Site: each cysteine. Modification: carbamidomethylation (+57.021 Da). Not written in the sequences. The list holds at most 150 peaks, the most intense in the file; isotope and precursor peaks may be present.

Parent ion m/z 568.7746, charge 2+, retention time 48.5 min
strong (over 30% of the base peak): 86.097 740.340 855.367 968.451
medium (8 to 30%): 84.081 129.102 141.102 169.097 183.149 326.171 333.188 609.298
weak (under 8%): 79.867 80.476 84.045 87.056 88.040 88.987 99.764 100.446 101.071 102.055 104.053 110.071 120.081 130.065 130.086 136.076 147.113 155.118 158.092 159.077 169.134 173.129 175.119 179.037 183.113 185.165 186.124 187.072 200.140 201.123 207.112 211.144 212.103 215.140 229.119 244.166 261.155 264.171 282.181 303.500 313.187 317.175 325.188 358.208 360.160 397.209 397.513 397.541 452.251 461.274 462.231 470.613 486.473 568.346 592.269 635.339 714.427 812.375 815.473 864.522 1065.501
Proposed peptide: APIDMFEGTR
How sure: confident
Formula: C49H77N13O16S; Precursor mass error: +1.3 ppm; Explained intensity: 82%; Backbone bonds with an ion: 8 of 9
Interpreted peaks: {"855.367": "y7", "968.451": "y8", "86.097": "imm(L/I)", "740.340": "y6", "183.149": "PI-CO internal", "141.102": "a2", "609.298": "y5", "169.097": "b2", "326.171": "PID internal", "333.188": "y3", "175.119": "y1", "211.144": "PI internal", "462.231": "y4", "120.081": "imm(F)", "88.040": "imm(D)", "397.209": "b4", "84.045": "imm(E-H2O)", "1065.501": "y9", "104.053": "imm(M)", "201.123": "ID-CO internal", "229.119": "ID internal", "102.055": "imm(E)", "592.269": "y5-NH3", "158.092": "y1-NH3", "264.171": "b3-H2O", "282.181": "b3", "360.160": "IDM internal", "187.072": "EG internal", "159.077": "GT internal"}

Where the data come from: Origin (species): Schistosoma mansoni. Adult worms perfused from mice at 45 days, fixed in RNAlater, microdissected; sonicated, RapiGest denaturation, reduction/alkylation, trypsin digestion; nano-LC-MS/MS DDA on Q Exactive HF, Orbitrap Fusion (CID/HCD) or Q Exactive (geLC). enzyme=trypsin.